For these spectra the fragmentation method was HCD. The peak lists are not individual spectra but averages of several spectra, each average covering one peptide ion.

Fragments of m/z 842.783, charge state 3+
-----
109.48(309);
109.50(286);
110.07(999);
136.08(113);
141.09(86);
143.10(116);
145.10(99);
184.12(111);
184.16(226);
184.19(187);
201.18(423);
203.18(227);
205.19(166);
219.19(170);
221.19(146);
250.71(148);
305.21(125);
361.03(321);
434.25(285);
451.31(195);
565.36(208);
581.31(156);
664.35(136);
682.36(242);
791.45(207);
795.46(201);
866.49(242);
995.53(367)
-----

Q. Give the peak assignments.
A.
451.31 y(1) +K[iTRAQ8plex]
565.36 y(2) +N
791.45 y(4) +PE
434.25 b(1) +[iTRAQ8plex]-E
581.31 b(2) +F
682.36 b(3) +T
795.46 b(4) +L
866.49 b(5) +A
995.53 b(6) +E
664.35 b(3)-H2O
110.07 imm. H
305.21 tag ion

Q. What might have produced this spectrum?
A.
1) [iTRAQ8plex]-EFTLAEIEHFVDPENK[iTRAQ8plex], almost certain

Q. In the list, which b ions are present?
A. b1, b2, b3, b4, b5 and b6.

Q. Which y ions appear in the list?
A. y1, y2 and y4.

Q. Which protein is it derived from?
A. Glycine--tRNA ligase, mitochondrial 1 (At1g29880, O23627), residues 342 to 357.

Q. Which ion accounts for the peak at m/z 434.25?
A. At m/z 434.25: b(1), corresponding to the first residue (E), charge 1+.